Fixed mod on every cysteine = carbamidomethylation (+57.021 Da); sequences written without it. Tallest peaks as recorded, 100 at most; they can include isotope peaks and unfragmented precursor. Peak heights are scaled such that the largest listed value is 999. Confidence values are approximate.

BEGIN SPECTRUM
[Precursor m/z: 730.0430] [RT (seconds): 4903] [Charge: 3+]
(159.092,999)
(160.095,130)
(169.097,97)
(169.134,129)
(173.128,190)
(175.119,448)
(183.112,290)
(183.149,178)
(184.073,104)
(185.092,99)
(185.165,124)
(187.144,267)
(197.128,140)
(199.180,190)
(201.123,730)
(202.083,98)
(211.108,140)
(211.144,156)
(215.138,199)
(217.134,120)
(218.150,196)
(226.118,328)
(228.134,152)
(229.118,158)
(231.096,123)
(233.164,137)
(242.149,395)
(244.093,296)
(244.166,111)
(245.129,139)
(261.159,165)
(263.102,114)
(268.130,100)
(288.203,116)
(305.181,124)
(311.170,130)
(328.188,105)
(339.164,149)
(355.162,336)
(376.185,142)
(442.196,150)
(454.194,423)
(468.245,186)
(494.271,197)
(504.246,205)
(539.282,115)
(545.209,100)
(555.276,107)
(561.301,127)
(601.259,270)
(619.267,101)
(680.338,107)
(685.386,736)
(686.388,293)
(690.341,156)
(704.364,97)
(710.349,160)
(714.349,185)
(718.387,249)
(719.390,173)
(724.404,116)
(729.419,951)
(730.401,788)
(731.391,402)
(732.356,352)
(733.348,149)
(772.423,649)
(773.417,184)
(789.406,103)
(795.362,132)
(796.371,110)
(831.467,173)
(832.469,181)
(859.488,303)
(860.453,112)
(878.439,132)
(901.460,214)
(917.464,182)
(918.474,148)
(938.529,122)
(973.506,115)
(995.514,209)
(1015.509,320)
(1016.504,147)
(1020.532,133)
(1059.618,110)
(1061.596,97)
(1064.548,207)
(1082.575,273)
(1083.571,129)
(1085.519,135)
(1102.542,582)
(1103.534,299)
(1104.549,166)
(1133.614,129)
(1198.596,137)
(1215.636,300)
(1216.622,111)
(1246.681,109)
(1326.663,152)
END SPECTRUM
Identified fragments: [(201.123, "a(2)"), (211.108, "b(2)-H2O"), (218.150, "y(2)"), (228.134, "internal VGA"), (229.118, "b(2)"), (244.093, "internal GAD"), (268.130, "b(3)-H2O"), (339.164, "b(4)-H2O"), (355.162, "internal PQE"), (376.185, "internal DFI"), (442.196, "internal ESPQ"), (454.194, "b(5)-H2O"), (468.245, "internal PQEI"), (539.282, "internal PQEIA"), (601.259, "b(6)-H2O"), (619.267, "b(6)"), (685.386, "y(6)"), (686.388, "y(6) 13C"), (704.364, "a(7)"), (714.349, "b(7)-H2O"), (732.356, "b(7)"), (772.423, "y(7)"), (901.460, "y(8)"), (973.506, "b(9)"), (1015.509, "y(9)"), (1085.519, "y(10)-NH3"), (1102.542, "y(10)"), (1198.596, "y(11)-NH3"), (1215.636, "y(11)"), (1326.663, "y(12)-NH3")]
Candidate sequences:
1) EVGADFILQISNESPQEIAK [99%]
Elemental formula: C96H154N24O34; Calculated monoisotopic mass: 2187.1059 Da; Precursor mass error: +0.6 ppm; Explained intensity: 36%; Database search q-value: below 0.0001; Observed mass: 2187.107 Da

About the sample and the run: Organism of origin: Ovis aries. Sample details: strain: hair sheep. The sample was digested using trypsin. Measurements were performed with Q Exactive Plus as the instrument.